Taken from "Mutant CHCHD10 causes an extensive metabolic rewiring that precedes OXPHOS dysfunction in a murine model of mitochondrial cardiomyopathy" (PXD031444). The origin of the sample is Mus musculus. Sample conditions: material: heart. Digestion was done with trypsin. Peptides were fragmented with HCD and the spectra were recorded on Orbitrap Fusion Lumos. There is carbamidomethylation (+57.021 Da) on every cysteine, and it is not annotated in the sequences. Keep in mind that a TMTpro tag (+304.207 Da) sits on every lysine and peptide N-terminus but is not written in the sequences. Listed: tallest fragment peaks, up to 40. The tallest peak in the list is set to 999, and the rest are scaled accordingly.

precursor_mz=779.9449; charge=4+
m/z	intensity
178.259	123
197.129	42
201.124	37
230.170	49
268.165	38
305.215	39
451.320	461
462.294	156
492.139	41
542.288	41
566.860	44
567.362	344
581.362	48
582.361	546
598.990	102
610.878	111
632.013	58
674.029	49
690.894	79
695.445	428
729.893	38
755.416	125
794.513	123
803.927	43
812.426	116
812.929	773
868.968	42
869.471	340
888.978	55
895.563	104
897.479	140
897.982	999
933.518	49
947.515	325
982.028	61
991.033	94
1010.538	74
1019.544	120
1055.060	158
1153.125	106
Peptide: KGEPISCEDLGVSGALTVLMK [high]
Modifications: only the fixed ones
Elemental formula: C118[13C]21H237N27[15N]6O41S2
Theoretical neutral mass: 3115.7443 Da
Precursor error: +2.0 ppm
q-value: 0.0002
Protein match: C-1-tetrahydrofolate synthase, cytoplasmic (Mthfd1, Q922D8)
Location: 596-616
Taxon: Mus musculus
Neutral mass: 3115.750 Da
Order not fixed by the main ion series: K1-E3, P4-I5
What each peak is: 451.320 y1, 582.361 y2, 695.445 y3, 794.513 y4, 895.563 y5, 462.294 b3++, 567.362 b5++, 610.878 b6++, 690.894 b7++, 755.416 b8++, 812.929 b9++, 869.471 b10++, 897.982 b11++, 947.515 b12++, 991.033 b13++, 1019.544 b14++, 1055.060 b15++, 803.927 b9-H2O++, 888.978 b11-H2O++, 982.028 b13-H2O++, 1010.538 b14-H2O++, 1153.125 b17-H2O++, 201.124 internal IS, 492.139 internal SCED, 305.215 intact tag